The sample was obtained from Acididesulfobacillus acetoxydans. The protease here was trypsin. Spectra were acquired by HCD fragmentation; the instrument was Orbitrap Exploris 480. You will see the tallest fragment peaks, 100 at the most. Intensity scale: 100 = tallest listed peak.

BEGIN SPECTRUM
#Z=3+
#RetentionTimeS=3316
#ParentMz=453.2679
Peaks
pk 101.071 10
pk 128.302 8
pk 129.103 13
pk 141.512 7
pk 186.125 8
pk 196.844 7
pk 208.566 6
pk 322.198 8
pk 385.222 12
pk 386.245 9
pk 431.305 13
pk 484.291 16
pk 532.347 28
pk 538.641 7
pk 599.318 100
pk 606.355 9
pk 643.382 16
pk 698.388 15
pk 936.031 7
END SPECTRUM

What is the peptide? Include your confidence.
RIDVDVQTGKVK 0.99

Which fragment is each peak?
431.305 y4, 532.347 y5, 385.222 b3, 484.291 b4, 599.318 b5, 698.388 b6, 129.103 y1-H2O, 643.382 y6-NH3, 322.198 y6-NH3(2+), 186.125 int(GK), 386.245 int(TGKV), 101.071 Imm-Q

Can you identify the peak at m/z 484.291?
The peak at m/z 484.291 is the ion b4, which here means the first 4 residues (RIDV), charge 1+.